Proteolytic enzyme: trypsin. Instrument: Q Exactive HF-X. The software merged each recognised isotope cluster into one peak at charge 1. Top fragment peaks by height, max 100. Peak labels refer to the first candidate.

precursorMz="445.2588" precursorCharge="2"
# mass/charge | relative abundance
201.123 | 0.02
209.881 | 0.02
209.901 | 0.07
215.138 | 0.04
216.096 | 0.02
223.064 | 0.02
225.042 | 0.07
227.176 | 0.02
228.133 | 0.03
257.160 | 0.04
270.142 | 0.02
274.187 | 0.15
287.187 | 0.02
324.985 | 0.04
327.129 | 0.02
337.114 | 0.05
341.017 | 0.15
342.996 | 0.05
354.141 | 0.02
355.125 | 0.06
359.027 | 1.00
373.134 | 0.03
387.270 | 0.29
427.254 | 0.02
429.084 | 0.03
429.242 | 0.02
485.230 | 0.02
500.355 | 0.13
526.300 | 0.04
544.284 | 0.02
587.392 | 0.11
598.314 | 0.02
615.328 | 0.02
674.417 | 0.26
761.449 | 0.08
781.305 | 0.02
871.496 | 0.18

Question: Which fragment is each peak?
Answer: 216.096 -> b2 | 257.160 -> y2-NH3 | 274.187 -> y2 | 373.134 -> b4-NH3 | 387.270 -> y3 | 485.230 -> b5-H2O | 500.355 -> y4 | 587.392 -> y5 | 598.314 -> b6-H2O | 674.417 -> y6 | 761.449 -> y7

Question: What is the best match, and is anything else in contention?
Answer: QSSSLIVR
Confidence: 99%
Alternatives: nothing close